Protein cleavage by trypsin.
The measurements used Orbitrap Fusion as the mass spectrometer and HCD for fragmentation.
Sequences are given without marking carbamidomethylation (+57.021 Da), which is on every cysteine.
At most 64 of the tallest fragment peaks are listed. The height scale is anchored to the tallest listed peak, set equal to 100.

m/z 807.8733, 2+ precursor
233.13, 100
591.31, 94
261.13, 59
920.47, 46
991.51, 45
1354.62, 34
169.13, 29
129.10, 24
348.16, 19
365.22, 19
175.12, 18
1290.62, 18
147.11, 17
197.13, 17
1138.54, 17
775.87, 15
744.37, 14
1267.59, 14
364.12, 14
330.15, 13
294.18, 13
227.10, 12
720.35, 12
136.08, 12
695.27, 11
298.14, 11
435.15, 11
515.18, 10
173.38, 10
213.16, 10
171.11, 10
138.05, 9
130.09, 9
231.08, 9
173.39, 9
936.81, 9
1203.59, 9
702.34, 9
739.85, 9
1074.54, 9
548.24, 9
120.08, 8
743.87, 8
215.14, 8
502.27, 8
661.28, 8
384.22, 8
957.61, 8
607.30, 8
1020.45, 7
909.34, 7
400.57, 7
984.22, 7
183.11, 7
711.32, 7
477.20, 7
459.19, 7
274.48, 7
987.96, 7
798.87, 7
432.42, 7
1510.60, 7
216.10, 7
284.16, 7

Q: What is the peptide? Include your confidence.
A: M[+15.9949]LSEM[+15.9949]AISEPEAFK (prob. 99%)

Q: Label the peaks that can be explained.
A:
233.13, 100 a2
591.31, 94 y5
261.13, 59 b2
920.47, 46 y8
991.51, 45 y9
1354.62, 34 y12
169.13, 29 ?
129.10, 24 y1-18
348.16, 19 b3
365.22, 19 y3
175.12, 18 ?
1290.62, 18 y12-64
147.11, 17 y1
197.13, 17 b2-64
1138.54, 17 y10
775.87, 15 parent-64(2+)
744.37, 14 ?
1267.59, 14 y11
364.12, 14 int(SEM[+15.9949])
330.15, 13 b3-18
294.18, 13 y2
227.10, 12 int(EP)
720.35, 12 y6
136.08, 12 ?
695.27, 11 b6
298.14, 11 int(PEA)
435.15, 11 int(SEM[+15.9949]A)
515.18, 10 ?
173.38, 10 ?
213.16, 10 ?
171.11, 10 ?
138.05, 9 ?
130.09, 9 y1-17
231.08, 9 ?
173.39, 9 ?
936.81, 9 ?
1203.59, 9 y11-64
702.34, 9 y6-18
739.85, 9 ?
1074.54, 9 ?
548.24, 9 ?
120.08, 8 immonium F
743.87, 8 ?
215.14, 8 ?
502.27, 8 ?
661.28, 8 ?
384.22, 8 ?
957.61, 8 ?
607.30, 8 ?
1020.45, 7 ?
909.34, 7 ?
400.57, 7 ?
984.22, 7 ?
183.11, 7 ?
711.32, 7 ?
477.20, 7 b4
459.19, 7 b4-18
274.48, 7 ?
987.96, 7 ?
798.87, 7 parent-18(2+)
432.42, 7 ?
1510.60, 7 ?
216.10, 7 ?
284.16, 7 b3-64

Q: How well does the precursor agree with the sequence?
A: Referenced to the computed m/z of 807.8731, the error is +0.2 ppm.